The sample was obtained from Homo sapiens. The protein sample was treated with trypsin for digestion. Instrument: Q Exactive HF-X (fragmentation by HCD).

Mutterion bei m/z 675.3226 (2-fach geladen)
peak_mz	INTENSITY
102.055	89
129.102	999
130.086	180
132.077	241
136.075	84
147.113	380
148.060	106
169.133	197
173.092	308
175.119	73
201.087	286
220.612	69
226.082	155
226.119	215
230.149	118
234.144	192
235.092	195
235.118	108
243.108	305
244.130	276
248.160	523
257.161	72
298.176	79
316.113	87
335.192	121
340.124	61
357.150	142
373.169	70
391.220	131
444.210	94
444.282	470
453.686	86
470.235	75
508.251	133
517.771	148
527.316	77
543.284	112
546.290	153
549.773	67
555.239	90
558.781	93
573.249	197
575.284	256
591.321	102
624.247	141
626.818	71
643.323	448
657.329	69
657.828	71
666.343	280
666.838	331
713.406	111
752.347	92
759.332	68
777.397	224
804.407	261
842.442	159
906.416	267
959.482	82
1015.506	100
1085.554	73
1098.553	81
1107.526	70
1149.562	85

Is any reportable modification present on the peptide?
Yes, specifically oxidation on M7.

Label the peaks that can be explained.
- y1, 147.113
- y2, 248.160
- y4, 444.282
- y5, 591.321
- y6, 777.397
- y8(2+), 517.771
- y9, 1149.562
- y9(2+), 575.284
- b2, 201.087
- b3, 316.113
- b4, 444.210
- b5, 573.249
- b6, 759.332
- b7(2+), 453.686
- y1-H2O, 129.102
- y1-NH3, 130.086
- y2-H2O, 230.149
- y5-CH4SO, 527.316
- y7-CH4SO, 842.442
- y9-CH4SO(2+), 543.284
- b5-H2O, 555.239
- a2, 173.092
- parent-CH4SO(2+), 643.323
- int(PVT), 298.176
- int(EDK), 373.169
- imm E, 102.055

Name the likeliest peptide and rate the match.
AEDKEWM[+15.9949]PVTK
Conf.: 99%